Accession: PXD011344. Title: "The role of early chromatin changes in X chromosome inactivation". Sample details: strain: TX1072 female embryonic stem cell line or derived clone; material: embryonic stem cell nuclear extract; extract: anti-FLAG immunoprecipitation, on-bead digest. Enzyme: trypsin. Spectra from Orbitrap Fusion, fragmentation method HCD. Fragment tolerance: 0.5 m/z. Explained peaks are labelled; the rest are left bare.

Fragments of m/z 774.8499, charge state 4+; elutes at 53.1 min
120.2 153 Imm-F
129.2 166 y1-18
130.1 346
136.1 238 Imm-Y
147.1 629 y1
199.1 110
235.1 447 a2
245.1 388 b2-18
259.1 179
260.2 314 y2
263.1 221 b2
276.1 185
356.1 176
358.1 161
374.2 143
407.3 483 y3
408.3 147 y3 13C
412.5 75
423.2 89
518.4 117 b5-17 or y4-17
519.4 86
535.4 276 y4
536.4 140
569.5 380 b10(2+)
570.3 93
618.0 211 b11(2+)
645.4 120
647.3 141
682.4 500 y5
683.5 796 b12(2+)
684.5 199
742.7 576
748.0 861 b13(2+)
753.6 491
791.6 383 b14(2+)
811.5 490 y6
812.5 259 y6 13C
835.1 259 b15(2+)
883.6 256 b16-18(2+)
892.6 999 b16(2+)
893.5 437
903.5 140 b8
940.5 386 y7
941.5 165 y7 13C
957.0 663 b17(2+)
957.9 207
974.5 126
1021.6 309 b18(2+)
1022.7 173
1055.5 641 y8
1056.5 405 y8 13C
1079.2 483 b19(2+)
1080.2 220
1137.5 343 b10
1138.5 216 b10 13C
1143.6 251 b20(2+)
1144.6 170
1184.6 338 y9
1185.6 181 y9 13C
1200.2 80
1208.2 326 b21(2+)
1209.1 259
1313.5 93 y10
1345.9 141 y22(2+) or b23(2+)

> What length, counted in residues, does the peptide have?
26 residues in total.

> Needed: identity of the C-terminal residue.
K = lysine.

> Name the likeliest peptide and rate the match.
YVSGKRPDYAPMESSDEEDEEFQFIK (very strong, 99%)

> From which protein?
Microfibrillar-associated protein 1A (Mfap1a, C0HKD8), residues 39 to 64.

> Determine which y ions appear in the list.
y1, y2, y3, y4, y5, y6, y7, y8, y9 and y10.